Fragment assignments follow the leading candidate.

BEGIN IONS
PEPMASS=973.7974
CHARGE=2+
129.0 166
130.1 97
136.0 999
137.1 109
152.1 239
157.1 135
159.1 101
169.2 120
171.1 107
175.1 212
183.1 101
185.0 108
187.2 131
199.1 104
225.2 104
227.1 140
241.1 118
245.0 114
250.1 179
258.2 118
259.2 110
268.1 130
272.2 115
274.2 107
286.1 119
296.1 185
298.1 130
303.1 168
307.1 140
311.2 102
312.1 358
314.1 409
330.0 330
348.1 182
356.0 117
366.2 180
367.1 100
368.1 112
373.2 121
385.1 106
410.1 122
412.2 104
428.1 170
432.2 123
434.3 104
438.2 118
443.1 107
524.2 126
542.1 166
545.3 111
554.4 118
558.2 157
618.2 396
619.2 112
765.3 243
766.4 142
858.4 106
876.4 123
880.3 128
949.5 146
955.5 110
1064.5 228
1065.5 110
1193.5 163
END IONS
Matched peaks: y1 +R at 175.1; y2 +Q at 303.1; y3 +E at 432.2; y5 +GE at 618.2; y6 +F at 765.3; y7 +D at 880.3; y8^2+ +S[Phospho] at 524.2; b3 +S[Phospho]DE at 412.2; y1-H2O at 157.1; y2-NH3 at 286.1; y9-H3PO4 at 1064.5; y10-H3PO4 at 1193.5; b2-H3PO4 at 185.0; b3-H3PO4 at 314.1; b4-H3PO4 at 443.1; b5-H3PO4 at 558.2; y5 13C at 619.2; y6 13C at 766.4; y9-H3PO4 13C at 1065.5
Possible sequences:
* S[Phospho]DEEDEDS[Phospho]DFGEEQR | very strong, 99%
Modifications: phosphorylation on S1 and phosphorylation on S8
Mass error: +1.4 ppm
Intensity explained: 32%
Cleavages seen: 8 of 14
Source protein: Glycerol-3-phosphate acyltransferase 1, mitochondrial (Gpam, Q61586)
Organism: Mus musculus
Precursor neutral mass: 1945.580 Da

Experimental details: Material from Mus musculus was analysed. Instrument used: Orbitrap Fusion Lumos. The fragment scans are low resolution (about ±0.5 m/z).